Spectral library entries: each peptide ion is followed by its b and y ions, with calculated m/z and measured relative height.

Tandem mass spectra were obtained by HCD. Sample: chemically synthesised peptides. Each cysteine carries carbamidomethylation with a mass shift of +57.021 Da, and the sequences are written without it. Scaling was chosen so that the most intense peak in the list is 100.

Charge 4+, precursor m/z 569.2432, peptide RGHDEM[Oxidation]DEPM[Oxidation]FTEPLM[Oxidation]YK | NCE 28
pic 147.113 / 2 "y1", pic 233.611 / 3 "b4²⁺", pic 298.133 / 10 "b5²⁺", pic 310.176 / 6 "y2",
pic 329.459 / 5 "b8³⁺", pic 334.178 / 20 "y5²⁺", pic 351.189 / 4 "b3", pic 361.810 / 8 "b9³⁺",
pic 371.650 / 8 "b6²⁺", pic 410.822 / 13 "b10³⁺", pic 429.164 / 25 "b7²⁺", pic 457.212 / 8 "y3",
pic 493.527 / 13 "b12³⁺", pic 493.685 / 100 "b8²⁺", pic 536.542 / 1 "b13³⁺", pic 542.212 / 54 "b9²⁺",
pic 570.296 / 6 "y4", pic 595.258 / 5 "b5", pic 615.729 / 69 "b10²⁺", pic 667.348 / 85 "y5",
pic 689.264 / 4 "b11²⁺", pic 742.294 / 3 "b6", pic 796.391 / 23 "y6", pic 857.321 / 6 "b7",
pic 897.439 / 16 "y7", pic 986.363 / 19 "b8", pic 1044.507 / 11 "y8"

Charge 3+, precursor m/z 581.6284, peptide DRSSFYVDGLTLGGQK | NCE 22
pic 147.113 / 5 "y1", pic 275.171 / 1 "y2", pic 302.177 / 9 "y6²⁺", pic 332.193 / 10 "y3",
pic 358.719 / 6 "y7²⁺", pic 378.669 / 22 "b6²⁺", pic 387.229 / 5 "y8²⁺", pic 389.214 / 52 "y4",
pic 428.203 / 31 "b7²⁺", pic 444.743 / 13 "y9²⁺", pic 446.199 / 2 "b4", pic 485.717 / 11 "b8²⁺",
pic 494.277 / 11 "y10²⁺", pic 502.298 / 40 "y5", pic 514.228 / 20 "b9²⁺", pic 570.770 / 13 "b10²⁺",
pic 575.809 / 2 "y11²⁺", pic 593.268 / 38 "b5", pic 603.346 / 100 "y6", pic 621.293 / 21 "b11²⁺",
pic 677.836 / 2 "b12²⁺", pic 706.346 / 3 "b13²⁺", pic 716.430 / 14 "y7", pic 756.331 / 97 "b6",
pic 773.452 / 36 "y8", pic 855.400 / 25 "b7", pic 888.479 / 61 "y9", pic 970.427 / 8 "b8",
pic 987.547 / 7 "y10", pic 1027.448 / 26 "b9", pic 1140.532 / 4 "b10", pic 1241.580 / 2 "b11"

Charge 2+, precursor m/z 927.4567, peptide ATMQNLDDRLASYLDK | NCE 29
pic 147.113 / 49 "y1", pic 173.092 / 4 "b2", pic 262.140 / 100 "y2", pic 375.224 / 44 "y3",
pic 538.287 / 27 "y4", pic 546.234 / 7 "b5", pic 625.319 / 35 "y5", pic 658.817 / 6 "b12²⁺",
pic 659.318 / 15 "b6", pic 696.356 / 8 "y6", pic 711.865 / 8 "y12²⁺", pic 774.345 / 7 "b7",
pic 775.894 / 6 "y13²⁺", pic 809.440 / 6 "y7", pic 841.414 / 39 "y14²⁺", pic 891.938 / 15 "y15²⁺",
pic 965.541 / 31 "y8", pic 1045.473 / 6 "b9", pic 1080.568 / 33 "y9", pic 1158.557 / 18 "b10",
pic 1195.595 / 25 "y10", pic 1229.594 / 32 "b11", pic 1316.626 / 19 "b12", pic 1422.722 / 22 "y12",
pic 1479.690 / 26 "b13", pic 1592.774 / 24 "b14", pic 1707.801 / 21 "b15"

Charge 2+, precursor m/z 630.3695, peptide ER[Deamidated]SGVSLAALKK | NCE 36
pic 147.113 / 16 "y1", pic 275.208 / 34 "y2", pic 287.135 / 8 "b2", pic 365.745 / 2 "y7²⁺",
pic 374.167 / 3 "b3", pic 388.292 / 23 "y3", pic 415.279 / 3 "y8²⁺", pic 443.790 / 5 "y9²⁺",
pic 459.329 / 26 "y4", pic 487.306 / 13 "y10²⁺", pic 530.366 / 35 "y5", pic 643.450 / 21 "y6",
pic 730.482 / 100 "y7", pic 829.551 / 12 "y8", pic 886.572 / 28 "y9", pic 973.604 / 78 "y10"

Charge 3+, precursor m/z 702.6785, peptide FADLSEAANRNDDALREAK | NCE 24
pic 147.113 / 3 "y1", pic 218.150 / 11 "y2", pic 219.113 / 28 "b2", pic 334.140 / 32 "b3",
pic 344.211 / 7 "y6²⁺", pic 401.725 / 3 "y7²⁺", pic 447.224 / 11 "b4", pic 534.256 / 6 "b5",
pic 595.283 / 2 "b11²⁺", pic 651.331 / 9 "y11²⁺", pic 663.298 / 2 "b6", pic 686.850 / 14 "y12²⁺",
pic 710.310 / 2 "b13²⁺", pic 722.369 / 19 "y13²⁺", pic 734.336 / 3 "b7", pic 786.890 / 28 "y14²⁺",
pic 802.442 / 2 "y7", pic 830.406 / 88 "y15²⁺", pic 880.422 / 5 "b16²⁺", pic 886.948 / 34 "y16²⁺",
pic 944.461 / 96 "y17²⁺", pic 944.943 / 100 "b17²⁺", pic 979.980 / 24 "y18²⁺", pic 980.461 / 23 "b18²⁺"

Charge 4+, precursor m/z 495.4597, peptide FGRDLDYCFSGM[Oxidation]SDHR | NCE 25
pic 156.593 / 2 "y2²⁺", pic 175.119 / 4 "y1", pic 238.616 / 2 "b4²⁺", pic 257.622 / 1 "y4²⁺",
pic 295.158 / 1 "b5²⁺", pic 312.178 / 17 "y2", pic 318.136 / 6 "y8³⁺", pic 331.140 / 3 "y5²⁺",
pic 352.672 / 23 "b6²⁺", pic 359.650 / 16 "y6²⁺", pic 371.480 / 16 "y9³⁺", pic 403.167 / 51 "y7²⁺",
pic 425.834 / 17 "y10³⁺", pic 427.205 / 2 "y3", pic 434.203 / 13 "b7²⁺", pic 476.225 / 4 "b4",
pic 476.701 / 100 "y8²⁺", pic 514.237 / 16 "y4", pic 556.716 / 58 "y9²⁺", pic 587.753 / 1 "b9²⁺",
pic 589.309 / 6 "b5", pic 592.247 / 1 "y14³⁺", pic 611.254 / 12 "y15³⁺", pic 638.248 / 14 "y10²⁺",
pic 661.272 / 2 "y5", pic 695.761 / 3 "y11²⁺", pic 704.336 / 38 "b6", pic 718.294 / 7 "y6",
pic 805.326 / 9 "y7", pic 867.400 / 19 "b7", pic 952.394 / 2 "y8", pic 1027.430 / 4 "b8"

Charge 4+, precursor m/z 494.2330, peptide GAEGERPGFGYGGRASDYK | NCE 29
pic 129.066 / 36 "b2", pic 147.113 / 19 "y1", pic 258.108 / 2 "b3", pic 310.176 / 100 "y2",
pic 407.528 / 2 "y11³⁺", pic 427.212 / 9 "y8²⁺", pic 458.886 / 2 "y13³⁺", pic 508.743 / 4 "y9²⁺",
pic 510.920 / 2 "y14³⁺", pic 537.254 / 13 "y10²⁺", pic 553.934 / 6 "y15³⁺", pic 572.941 / 79 "y16³⁺",
pic 600.274 / 1 "b6", pic 609.940 / 27 "b18³⁺", pic 610.788 / 3 "y11²⁺", pic 615.955 / 84 "y17³⁺",
pic 639.299 / 2 "y12²⁺", pic 687.826 / 9 "y13²⁺", pic 853.416 / 3 "y8"

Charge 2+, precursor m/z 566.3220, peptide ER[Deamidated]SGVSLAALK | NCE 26
pic 147.113 / 10 "y1", pic 260.197 / 9 "y2", pic 287.135 / 10 "b2", pic 331.234 / 11 "y3",
pic 351.231 / 2 "y7²⁺", pic 374.167 / 4 "b3", pic 402.271 / 14 "y4", pic 423.258 / 10 "y9²⁺",
pic 501.801 / 2 "y10²⁺", pic 515.355 / 12 "y5", pic 602.387 / 100 "y6", pic 701.456 / 13 "y7",
pic 758.477 / 30 "y8", pic 845.509 / 93 "y9"

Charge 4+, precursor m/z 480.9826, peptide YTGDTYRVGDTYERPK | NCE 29
pic 147.113 / 1 "y1", pic 200.637 / 2 "y3²⁺", pic 244.166 / 6 "y2", pic 265.118 / 30 "b2",
pic 346.690 / 17 "y5²⁺", pic 397.214 / 29 "y6²⁺", pic 400.267 / 13 "y3", pic 437.167 / 1 "b4",
pic 454.727 / 2 "y7²⁺", pic 483.238 / 7 "y8²⁺", pic 495.588 / 27 "y12³⁺", pic 529.309 / 61 "y4",
pic 532.772 / 5 "y9²⁺", pic 533.930 / 16 "y13³⁺", pic 552.937 / 69 "y14³⁺", pic 586.620 / 53 "y15³⁺",
pic 610.823 / 22 "y10²⁺", pic 692.373 / 96 "y5", pic 742.878 / 100 "y12²⁺", pic 793.420 / 23 "y6",
pic 800.392 / 80 "y13²⁺", pic 828.902 / 79 "y14²⁺", pic 908.447 / 7 "y7"

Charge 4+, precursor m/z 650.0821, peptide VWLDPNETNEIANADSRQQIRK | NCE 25
pic 147.113 / 3 "y1", pic 286.155 / 49 "b2", pic 399.239 / 7 "b3", pic 429.569 / 1 "y11³⁺",
pic 458.278 / 8 "y7²⁺", pic 467.264 / 3 "y12³⁺", pic 510.278 / 1 "y13³⁺", pic 514.266 / 14 "b4",
pic 515.791 / 3 "y8²⁺", pic 548.292 / 4 "y14³⁺", pic 551.310 / 4 "y9²⁺", pic 581.975 / 5 "y15³⁺",
pic 608.331 / 22 "y10²⁺", pic 611.319 / 1 "b5", pic 643.850 / 73 "y11²⁺", pic 695.354 / 100 "y18³⁺",
pic 700.392 / 36 "y12²⁺", pic 725.362 / 5 "b6", pic 733.696 / 27 "y19³⁺", pic 764.913 / 20 "y13²⁺",
pic 771.391 / 35 "y20³⁺", pic 821.935 / 32 "y14²⁺", pic 833.418 / 9 "y21³⁺", pic 854.404 / 10 "b7",
pic 872.458 / 15 "y15²⁺", pic 936.980 / 4 "y16²⁺", pic 955.452 / 3 "b8", pic 994.001 / 3 "y17²⁺",
pic 1042.528 / 7 "y18²⁺", pic 1069.495 / 1 "b9", pic 1100.041 / 2 "y19²⁺", pic 1198.537 / 8 "b10"

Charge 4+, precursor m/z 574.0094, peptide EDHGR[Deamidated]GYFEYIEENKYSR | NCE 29
pic 175.119 / 3 "y1", pic 262.151 / 5 "y2", pic 277.158 / 5 "y4²⁺", pic 334.180 / 3 "y5²⁺",
pic 346.845 / 1 "y8³⁺", pic 382.136 / 2 "b3", pic 398.701 / 3 "y6²⁺", pic 401.200 / 3 "y9³⁺",
pic 425.214 / 12 "y3", pic 439.157 / 2 "b4", pic 463.222 / 25 "y7²⁺", pic 493.237 / 7 "y11³⁺",
pic 519.764 / 47 "y8²⁺", pic 553.309 / 3 "y4", pic 596.242 / 2 "b5", pic 601.296 / 100 "y9²⁺",
pic 653.264 / 9 "b6", pic 665.817 / 85 "y10²⁺", pic 667.352 / 11 "y5", pic 739.352 / 55 "y11²⁺",
pic 796.395 / 15 "y6", pic 816.327 / 18 "b7", pic 820.883 / 2 "y12²⁺", pic 849.394 / 5 "y13²⁺",
pic 925.437 / 31 "y7", pic 963.396 / 4 "b8", pic 1038.521 / 9 "y8", pic 1092.438 / 3 "b9",
pic 1201.585 / 3 "y9"

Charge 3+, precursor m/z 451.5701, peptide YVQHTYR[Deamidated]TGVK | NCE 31
pic 147.113 / 69 "y1", pic 202.629 / 5 "y4²⁺", pic 246.181 / 12 "y2", pic 263.139 / 28 "b2",
pic 264.632 / 4 "b4²⁺", pic 303.203 / 30 "y3", pic 315.156 / 1 "b5²⁺", pic 391.198 / 5 "b3",
pic 404.250 / 100 "y4", pic 481.756 / 38 "y8²⁺", pic 528.257 / 74 "b4", pic 545.786 / 7 "y9²⁺",
pic 554.265 / 2 "b9²⁺", pic 561.336 / 13 "y5", pic 595.320 / 20 "y10²⁺", pic 629.304 / 12 "b5",
pic 724.399 / 21 "y6", pic 792.367 / 6 "b6", pic 825.446 / 38 "y7", pic 962.505 / 17 "y8"